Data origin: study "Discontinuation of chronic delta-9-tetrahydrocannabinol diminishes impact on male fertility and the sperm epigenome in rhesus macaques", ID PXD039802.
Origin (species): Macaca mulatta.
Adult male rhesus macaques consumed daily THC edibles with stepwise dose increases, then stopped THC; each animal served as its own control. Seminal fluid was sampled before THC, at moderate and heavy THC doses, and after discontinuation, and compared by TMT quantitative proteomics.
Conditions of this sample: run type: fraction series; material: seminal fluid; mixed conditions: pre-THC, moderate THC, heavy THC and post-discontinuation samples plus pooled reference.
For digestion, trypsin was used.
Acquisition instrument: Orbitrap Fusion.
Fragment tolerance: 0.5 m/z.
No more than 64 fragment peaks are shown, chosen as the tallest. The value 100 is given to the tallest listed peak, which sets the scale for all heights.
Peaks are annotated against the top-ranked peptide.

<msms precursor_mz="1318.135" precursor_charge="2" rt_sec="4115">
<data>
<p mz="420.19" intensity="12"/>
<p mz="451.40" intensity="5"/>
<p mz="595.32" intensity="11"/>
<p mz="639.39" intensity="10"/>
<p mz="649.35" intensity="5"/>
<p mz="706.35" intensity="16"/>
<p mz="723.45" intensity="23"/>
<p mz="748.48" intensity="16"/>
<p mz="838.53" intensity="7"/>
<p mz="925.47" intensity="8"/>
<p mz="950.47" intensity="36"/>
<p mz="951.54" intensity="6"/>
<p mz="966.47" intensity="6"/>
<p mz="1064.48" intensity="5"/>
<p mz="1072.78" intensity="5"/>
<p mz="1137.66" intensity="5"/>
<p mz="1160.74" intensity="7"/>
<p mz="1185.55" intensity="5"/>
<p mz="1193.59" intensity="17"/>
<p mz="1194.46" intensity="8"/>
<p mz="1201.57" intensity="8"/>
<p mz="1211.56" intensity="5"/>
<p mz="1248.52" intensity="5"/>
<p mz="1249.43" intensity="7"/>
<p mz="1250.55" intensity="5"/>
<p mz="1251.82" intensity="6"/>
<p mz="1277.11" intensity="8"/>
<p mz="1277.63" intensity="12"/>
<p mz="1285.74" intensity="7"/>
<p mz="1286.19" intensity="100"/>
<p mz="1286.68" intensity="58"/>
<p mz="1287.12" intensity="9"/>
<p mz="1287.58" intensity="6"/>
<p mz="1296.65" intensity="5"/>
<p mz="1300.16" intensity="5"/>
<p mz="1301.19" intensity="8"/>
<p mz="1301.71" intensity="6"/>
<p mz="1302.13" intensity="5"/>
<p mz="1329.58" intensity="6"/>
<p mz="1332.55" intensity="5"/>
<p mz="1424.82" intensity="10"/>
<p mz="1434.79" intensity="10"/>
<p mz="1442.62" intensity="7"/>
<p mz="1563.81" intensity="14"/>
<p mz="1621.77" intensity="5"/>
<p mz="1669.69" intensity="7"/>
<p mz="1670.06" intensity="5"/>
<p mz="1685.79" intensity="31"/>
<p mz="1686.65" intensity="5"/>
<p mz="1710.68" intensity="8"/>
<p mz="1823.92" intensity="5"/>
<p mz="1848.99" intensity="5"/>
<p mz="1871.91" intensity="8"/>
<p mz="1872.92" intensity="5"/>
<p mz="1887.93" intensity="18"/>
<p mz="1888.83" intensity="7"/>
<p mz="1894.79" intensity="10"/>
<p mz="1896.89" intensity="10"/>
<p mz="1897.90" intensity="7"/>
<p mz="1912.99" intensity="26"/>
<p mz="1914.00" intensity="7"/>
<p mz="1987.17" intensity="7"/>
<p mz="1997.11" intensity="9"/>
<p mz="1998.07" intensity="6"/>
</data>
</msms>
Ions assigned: 420.19 b1 | 451.40 y1 | 595.32 y3 | 649.35 b3 | 706.35 y4-NH3 | 723.45 y4 | 748.48 b4 | 838.53 y5 | 925.47 y6 | 950.47 b6 | 951.54 b6 M+1 | 1064.48 b7 | 1072.78 y7 | 1193.59 b8 | 1194.46 b8 M+1 | 1201.57 y8 | 1329.58 y9 | 1424.82 y10-H2O | 1434.79 b10 | 1442.62 y10 | 1563.81 b11 | 1685.79 y12 | 1686.65 y12 M+1 | 1710.68 b12 | 1887.93 y14 | 1888.83 y14 M+1 | 1894.79 b14-H2O | 1912.99 b14 | 1914.00 b14 M+1
Sequences that fit: {"(+304.21)-DQTVSDNELQEM(+15.99)SDQGSK(+304.21)": "99%"}
PTMs: a TMTpro tag on the N-terminus, oxidation on M12 and a TMTpro tag on K18 | Molecular formula: C94[13C]14H177N25[15N]4O44S | Calculated monoisotopic mass: 2634.2576 Da | Share of listed intensity explained: 48% | Backbone bonds with an ion: 14 of 17 | From protein: Clusterin (CLU, A0A5F7ZJ02) | Protein positions: 63-80 | Precursor neutral mass: 2634.255 Da | Termini: one end was not made by the enzyme | Residues the ladder does not order: Q2-T3, S5-D6, G16-S17